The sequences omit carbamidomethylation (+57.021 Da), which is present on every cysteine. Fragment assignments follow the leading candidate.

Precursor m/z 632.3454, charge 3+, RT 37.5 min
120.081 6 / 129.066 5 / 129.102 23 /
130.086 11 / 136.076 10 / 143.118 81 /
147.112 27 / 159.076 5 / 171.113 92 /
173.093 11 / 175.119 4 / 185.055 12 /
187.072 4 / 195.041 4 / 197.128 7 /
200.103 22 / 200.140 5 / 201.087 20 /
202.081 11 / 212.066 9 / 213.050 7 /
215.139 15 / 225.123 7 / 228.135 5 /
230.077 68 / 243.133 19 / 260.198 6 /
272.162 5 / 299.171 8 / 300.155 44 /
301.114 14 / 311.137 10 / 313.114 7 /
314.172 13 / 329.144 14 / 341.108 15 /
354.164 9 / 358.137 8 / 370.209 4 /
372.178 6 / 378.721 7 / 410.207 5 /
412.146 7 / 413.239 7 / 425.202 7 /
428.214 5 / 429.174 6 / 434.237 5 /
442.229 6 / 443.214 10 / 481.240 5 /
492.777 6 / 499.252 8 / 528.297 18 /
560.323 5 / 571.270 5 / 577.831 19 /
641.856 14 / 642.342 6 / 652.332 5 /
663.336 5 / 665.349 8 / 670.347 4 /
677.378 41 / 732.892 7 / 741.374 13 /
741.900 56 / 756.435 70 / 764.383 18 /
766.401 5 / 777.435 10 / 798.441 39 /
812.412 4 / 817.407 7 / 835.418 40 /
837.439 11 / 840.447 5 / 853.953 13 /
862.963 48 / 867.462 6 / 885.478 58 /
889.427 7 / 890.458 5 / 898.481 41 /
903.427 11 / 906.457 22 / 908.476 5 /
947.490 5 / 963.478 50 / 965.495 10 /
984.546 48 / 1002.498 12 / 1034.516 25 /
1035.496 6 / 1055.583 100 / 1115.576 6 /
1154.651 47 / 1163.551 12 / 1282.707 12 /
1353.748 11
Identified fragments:
ion	m/z
int AG	129.066
y1-H2O	129.102
y1-NH3	130.086
a2	143.118
y1	147.112
int GE-CO	159.076
b2	171.113
int AE-CO	173.093
int GE	187.072
int PV	197.128
int AQ	200.103
int QV-CO	200.140
int AE	201.087
int EL-CO	215.139
int EL-H2O	225.123
int QV	228.135
int EL	243.133
a3	272.162
int AQV	299.171
b3	300.155
int EAQ-H2O	311.137
int AEL	314.172
int EAQ	329.144
int ELE-H2O	354.164
y7-NH3 2+	370.209
int ELE	372.178
y7 2+	378.721
b4	413.239
int EAQV	428.214
y8-H2O 2+	434.237
int LEAQ	442.229
int AELE	443.214
y9 2+	492.777
y10 2+	528.297
y11 2+	577.831
y12 2+	641.856
y13 2+	677.378
y14-H2O 2+	732.892
b7	741.374
y14 2+	741.900
y7	756.435
y15 2+	798.441
b8	840.447
y16-H2O 2+	853.953
y16 2+	862.963
y8-H2O	867.462
y8	885.478
y17 2+	898.481
y9	984.546
y10	1055.583
y11	1154.651
y12	1282.707
y13	1353.748
Plausible peptides:
  VAELEAQVAVEPVRAGEK (confidence 99%)
Modified residues: none
Formula: C82H139N23O28
Precursor mass error: -0.9 ppm
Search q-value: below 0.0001
Protein's organism: Mus musculus
Order not fixed by the main ion series: P12-E17
Likely co-fragmented peptide: DNAGAATEEFIK, 2+, precursor 633.30. Ions: b2 230.077, y2 260.198, b3 301.114, b4 358.137, b5 429.174, y5 665.349, y6 766.401, y7 837.439, y8 908.476, y9 965.495

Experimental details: The study covers Homo sapiens and Mus musculus. Sample conditions: strain: C57BL/6; material: cerebellum; genotype: Sacs knockout; extract: whole tissue lysate (8 M urea); method: Orbitrap Exploris 480. The peptides result from digestion with trypsin. Fragmented using HCD.